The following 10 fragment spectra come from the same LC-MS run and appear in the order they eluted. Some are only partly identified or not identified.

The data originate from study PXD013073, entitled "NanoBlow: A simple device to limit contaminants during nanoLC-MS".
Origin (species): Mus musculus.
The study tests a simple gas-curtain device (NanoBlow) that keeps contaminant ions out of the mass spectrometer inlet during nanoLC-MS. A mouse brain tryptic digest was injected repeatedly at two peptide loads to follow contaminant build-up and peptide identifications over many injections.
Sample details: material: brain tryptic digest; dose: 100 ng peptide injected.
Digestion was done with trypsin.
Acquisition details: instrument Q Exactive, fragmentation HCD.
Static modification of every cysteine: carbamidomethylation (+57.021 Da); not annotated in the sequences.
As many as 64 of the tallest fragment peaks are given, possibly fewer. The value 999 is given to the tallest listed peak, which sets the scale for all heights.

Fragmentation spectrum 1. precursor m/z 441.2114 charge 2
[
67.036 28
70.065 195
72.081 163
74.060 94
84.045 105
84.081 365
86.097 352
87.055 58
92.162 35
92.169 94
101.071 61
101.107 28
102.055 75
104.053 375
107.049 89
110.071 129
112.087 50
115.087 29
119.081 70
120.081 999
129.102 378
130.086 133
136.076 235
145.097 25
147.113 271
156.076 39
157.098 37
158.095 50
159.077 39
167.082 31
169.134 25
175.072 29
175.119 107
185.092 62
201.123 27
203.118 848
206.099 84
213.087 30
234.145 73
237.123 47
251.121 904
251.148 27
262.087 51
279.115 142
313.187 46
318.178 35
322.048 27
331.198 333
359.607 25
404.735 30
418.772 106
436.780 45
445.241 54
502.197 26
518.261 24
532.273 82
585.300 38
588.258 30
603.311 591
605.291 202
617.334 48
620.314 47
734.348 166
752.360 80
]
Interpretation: FMASNPSK
Match probability: 0.98
Modifications: none | Mass error: -3.4 ppm | Share of listed intensity explained: 59% | Observed mass: 880.408 Da | Stretches of unproven order: none
Annotated peaks:
147.113,y1
234.145,y2
331.198,y3
445.241,y4
532.273,y5
603.311,y6
734.348,y7
279.115,b2
129.102,y1-H2O
130.086,y1-NH3
313.187,y3-H2O
585.300,y6-H2O
251.121,a2
157.098,internal-PS-CO
159.077,internal-AS
167.082,internal-PS-H2O
185.092,internal-PS
70.065,imm P
84.081,imm K-NH3
87.055,imm N
101.107,imm K
104.053,imm M
120.081,imm F

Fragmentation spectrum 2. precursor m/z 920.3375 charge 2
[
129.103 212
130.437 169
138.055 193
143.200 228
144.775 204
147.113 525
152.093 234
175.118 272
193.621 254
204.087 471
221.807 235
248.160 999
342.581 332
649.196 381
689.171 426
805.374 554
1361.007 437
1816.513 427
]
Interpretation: unidentified
Observed mass: 1838.660 Da

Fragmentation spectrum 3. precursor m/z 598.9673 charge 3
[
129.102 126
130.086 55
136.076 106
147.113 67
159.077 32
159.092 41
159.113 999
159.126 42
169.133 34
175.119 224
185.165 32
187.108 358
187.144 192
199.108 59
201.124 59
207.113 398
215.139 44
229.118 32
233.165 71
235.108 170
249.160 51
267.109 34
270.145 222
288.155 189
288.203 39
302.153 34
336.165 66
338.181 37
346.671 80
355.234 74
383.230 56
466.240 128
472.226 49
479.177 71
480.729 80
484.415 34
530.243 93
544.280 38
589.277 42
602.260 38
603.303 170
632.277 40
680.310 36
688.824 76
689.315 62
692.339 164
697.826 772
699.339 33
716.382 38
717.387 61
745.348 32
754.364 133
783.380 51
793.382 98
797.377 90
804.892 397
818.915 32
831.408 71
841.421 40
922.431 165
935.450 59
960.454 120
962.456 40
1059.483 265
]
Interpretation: SVTLPTHHETPEYQR
Match probability: 0.99
Modifications: none | Mass error: +5.8 ppm | Share of listed intensity explained: 66% | From protein: Acyl-coenzyme A thioesterase 11 (Acot11, Q8VHQ9) | Location: 510-524 | Observed mass: 1793.880 Da | Stretches of unproven order: S1-V2, P5-H7, P11-E12, Y13-Q14
Annotated peaks:
175.119,y1
466.240,y3
692.339,y5
346.671,y5^2
793.382,y6
922.431,y7
1059.483,y8
530.243,y8^2
697.826,y11^2
754.364,y12^2
804.892,y13^2
187.108,b2
288.155,b3
688.824,y11-H2O^2
689.315,y11-NH3^2
270.145,b3-H2O
383.230,b4-H2O
159.113,a2
187.144,internal-TL-CO
199.108,internal-PT
201.124,internal-VT
215.139,internal-TL
267.109,internal-HE
336.165,internal-PTH
136.076,imm Y
Likely co-fragmented peptide: SFEDIHQYR [z=2] - b2 235.108, y2 338.181, b4 479.177, y4 603.303, y5 716.382, y6 831.408, y7 960.454

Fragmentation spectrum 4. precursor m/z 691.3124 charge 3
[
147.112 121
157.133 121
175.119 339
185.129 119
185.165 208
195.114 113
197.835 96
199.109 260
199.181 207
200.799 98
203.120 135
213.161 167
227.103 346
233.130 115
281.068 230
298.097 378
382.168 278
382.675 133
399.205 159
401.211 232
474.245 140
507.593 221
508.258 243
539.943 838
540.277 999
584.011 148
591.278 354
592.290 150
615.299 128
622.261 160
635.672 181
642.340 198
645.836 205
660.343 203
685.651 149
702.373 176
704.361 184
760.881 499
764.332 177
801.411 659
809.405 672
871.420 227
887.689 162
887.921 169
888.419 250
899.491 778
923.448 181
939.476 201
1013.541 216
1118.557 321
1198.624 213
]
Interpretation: CHLQDHYGPYPLAESER
Match probability: 0.90
Modifications: only the fixed ones | Mass error: -3.1 ppm | Share of listed intensity explained: 24% | From protein: Connector enhancer of kinase suppressor of ras 2 (Cnksr2, Q80YA9) | Location: 815-831 | Observed mass: 2070.915 Da | Stretches of unproven order: C1-H2, L3-Y7, G8-Y10, A13-E16
Annotated peaks:
175.119,y1
591.278,y5
704.361,y6
801.411,y7
401.211,y7^2
1118.557,y10
887.921,y15^2
592.290,y15^3
298.097,b2
685.651,precursor-NH3^3
888.419,y15^2 M+1

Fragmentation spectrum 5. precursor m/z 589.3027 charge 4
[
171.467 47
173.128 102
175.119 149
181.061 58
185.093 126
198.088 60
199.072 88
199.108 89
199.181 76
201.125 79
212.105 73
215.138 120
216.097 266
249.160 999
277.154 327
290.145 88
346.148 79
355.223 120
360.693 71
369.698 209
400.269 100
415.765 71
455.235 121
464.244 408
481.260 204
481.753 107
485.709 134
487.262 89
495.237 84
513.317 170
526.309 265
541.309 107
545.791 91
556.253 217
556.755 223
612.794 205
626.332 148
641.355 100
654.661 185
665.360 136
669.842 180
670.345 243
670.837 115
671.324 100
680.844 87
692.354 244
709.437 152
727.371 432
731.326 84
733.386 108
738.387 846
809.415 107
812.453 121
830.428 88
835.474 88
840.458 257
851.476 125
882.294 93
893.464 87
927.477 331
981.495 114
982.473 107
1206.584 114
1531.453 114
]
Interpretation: unidentified
Observed mass: 2353.182 Da

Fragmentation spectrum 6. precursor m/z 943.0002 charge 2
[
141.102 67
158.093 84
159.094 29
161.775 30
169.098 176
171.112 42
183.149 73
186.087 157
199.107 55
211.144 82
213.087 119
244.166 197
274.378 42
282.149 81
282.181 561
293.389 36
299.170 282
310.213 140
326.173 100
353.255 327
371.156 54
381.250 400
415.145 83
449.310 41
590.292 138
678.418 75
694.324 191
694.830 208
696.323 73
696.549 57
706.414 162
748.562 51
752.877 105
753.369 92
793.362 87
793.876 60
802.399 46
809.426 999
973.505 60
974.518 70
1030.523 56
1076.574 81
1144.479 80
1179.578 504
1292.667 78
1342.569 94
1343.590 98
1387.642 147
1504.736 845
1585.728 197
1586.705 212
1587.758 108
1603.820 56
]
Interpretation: APLVPDIPSADPGPGPAASR
Match probability: 0.90
Modifications: none | Mass error: +6.2 ppm | Share of listed intensity explained: 64% | From protein: N-terminal EF-hand calcium-binding protein 2 (Necab2, Q91ZP9) | Location: 43-62 | Observed mass: 1883.986 Da | Stretches of unproven order: A1-P2, P5-D6, P8-D11, P12-R20
Annotated peaks:
809.426,y9
1179.578,y13
590.292,y13^2
1292.667,y14
1504.736,y16
752.877,y16^2
1603.820,y17
802.399,y17^2
169.098,b2
282.181,b3
381.250,b4
706.414,b7
1076.574,b11
158.093,y1-NH3
141.102,a2
353.255,a4
678.418,a7
183.149,internal-PL-CO
211.144,internal-PL
213.087,internal-PD
310.213,internal-PLV
326.173,internal-PDI
371.156,internal-PSAD

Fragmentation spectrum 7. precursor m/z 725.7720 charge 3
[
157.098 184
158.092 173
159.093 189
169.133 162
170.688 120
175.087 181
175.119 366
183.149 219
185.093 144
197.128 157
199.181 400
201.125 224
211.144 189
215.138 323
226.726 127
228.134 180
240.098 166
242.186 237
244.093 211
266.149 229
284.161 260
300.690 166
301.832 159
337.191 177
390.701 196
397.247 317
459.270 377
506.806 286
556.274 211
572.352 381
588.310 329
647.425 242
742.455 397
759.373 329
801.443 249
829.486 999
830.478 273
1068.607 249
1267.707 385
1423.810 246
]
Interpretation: unassigned
Observed mass: 2174.294 Da

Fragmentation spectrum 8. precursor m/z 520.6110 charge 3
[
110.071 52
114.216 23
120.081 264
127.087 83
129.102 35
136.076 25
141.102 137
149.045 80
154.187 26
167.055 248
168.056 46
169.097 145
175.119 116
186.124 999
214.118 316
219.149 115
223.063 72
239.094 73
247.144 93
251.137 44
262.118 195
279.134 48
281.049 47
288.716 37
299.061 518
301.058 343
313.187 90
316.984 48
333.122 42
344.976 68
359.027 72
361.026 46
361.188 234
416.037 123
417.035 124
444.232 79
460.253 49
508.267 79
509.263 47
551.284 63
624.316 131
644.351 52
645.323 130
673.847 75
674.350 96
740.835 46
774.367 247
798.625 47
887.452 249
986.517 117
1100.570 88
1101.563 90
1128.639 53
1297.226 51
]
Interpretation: NVVFNVIEHFWR
Match probability: 0.99
Modifications: none | Mass error: +4.3 ppm | Share of listed intensity explained: 56% | From protein: Synaptosomal-associated protein 47 (Snap47, Q8R570) | Location: 88-99 | Observed mass: 1558.811 Da | Stretches of unproven order: N1-V2, F10-W11
Annotated peaks:
175.119,y1
508.267,y3
645.323,y4
774.367,y5
887.452,y6
444.232,y6^2
986.517,y7
1100.570,y8
624.316,y9^2
673.847,y10^2
214.118,b2
313.187,b3
460.253,b4
186.124,a2
219.149,internal-VF-CO
247.144,internal-VF
262.118,internal-FN
361.188,internal-VFN
110.071,imm H
120.081,imm F
674.350,y10^2 M+1

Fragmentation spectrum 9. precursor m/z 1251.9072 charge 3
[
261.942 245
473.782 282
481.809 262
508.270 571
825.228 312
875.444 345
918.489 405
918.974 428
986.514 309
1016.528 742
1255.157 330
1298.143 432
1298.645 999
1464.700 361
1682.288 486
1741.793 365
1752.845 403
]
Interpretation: unidentified
Observed mass: 3752.700 Da

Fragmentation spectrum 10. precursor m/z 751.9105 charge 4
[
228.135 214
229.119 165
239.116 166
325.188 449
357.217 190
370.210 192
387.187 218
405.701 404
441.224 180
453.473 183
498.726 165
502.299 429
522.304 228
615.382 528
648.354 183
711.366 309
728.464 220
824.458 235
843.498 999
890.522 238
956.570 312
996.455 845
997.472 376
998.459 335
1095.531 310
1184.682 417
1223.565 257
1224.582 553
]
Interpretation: no confident match
Observed mass: 3003.613 Da